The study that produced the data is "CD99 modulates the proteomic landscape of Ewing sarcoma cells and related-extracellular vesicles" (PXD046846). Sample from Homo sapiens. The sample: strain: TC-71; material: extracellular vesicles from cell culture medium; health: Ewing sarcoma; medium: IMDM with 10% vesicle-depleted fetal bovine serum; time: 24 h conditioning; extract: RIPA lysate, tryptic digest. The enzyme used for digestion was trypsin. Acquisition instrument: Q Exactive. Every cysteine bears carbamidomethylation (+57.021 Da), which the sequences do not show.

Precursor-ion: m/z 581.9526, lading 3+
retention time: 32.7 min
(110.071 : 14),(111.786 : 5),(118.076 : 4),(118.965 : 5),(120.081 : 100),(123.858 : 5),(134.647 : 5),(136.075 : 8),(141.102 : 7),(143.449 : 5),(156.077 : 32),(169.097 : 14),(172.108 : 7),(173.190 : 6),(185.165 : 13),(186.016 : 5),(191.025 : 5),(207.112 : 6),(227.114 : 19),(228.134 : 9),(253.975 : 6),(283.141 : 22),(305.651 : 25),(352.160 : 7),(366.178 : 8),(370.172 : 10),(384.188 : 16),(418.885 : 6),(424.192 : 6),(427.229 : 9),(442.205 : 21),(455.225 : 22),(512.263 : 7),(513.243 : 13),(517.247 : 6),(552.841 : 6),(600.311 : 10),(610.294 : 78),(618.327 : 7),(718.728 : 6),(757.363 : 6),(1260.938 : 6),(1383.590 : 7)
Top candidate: VGLNFSPGQSFPASQAH (prob. 90%)
Formula: C78H114N22O24
Precursor mass error: -1.0 ppm
Matched intensity: 74%
Protein's organism: Bos taurus
Observed mass: 1742.836 Da
Marked peaks:
(110.071 : 14) immonium H,(111.786 : 5) unknown,(118.076 : 4) unknown,(118.965 : 5) unknown,(120.081 : 100) immonium F,(123.858 : 5) unknown,(134.647 : 5) unknown,(136.075 : 8) unknown,(141.102 : 7) internal PA-CO,(143.449 : 5) unknown,(156.077 : 32) y1,(169.097 : 14) internal PA,(172.108 : 7) unknown,(173.190 : 6) unknown,(185.165 : 13) unknown,(186.016 : 5) unknown,(191.025 : 5) unknown,(207.112 : 6) unknown,(227.114 : 19) y2,(228.134 : 9) internal LN,(253.975 : 6) unknown,(283.141 : 22) internal PGQ,(305.651 : 25) y6^2,(352.160 : 7) unknown,(366.178 : 8) unknown,(370.172 : 10) internal SPGQ,(384.188 : 16) internal PASQ,(418.885 : 6) unknown,(424.192 : 6) y4-H2O,(427.229 : 9) unknown,(442.205 : 21) y4,(455.225 : 22) internal PASQA,(512.263 : 7) unknown,(513.243 : 13) y5,(517.247 : 6) unknown,(552.841 : 6) unknown,(600.311 : 10) b6-H2O,(610.294 : 78) y6,(618.327 : 7) b6,(718.728 : 6) unknown,(757.363 : 6) y7,(1260.938 : 6) unknown,(1383.590 : 7) unknown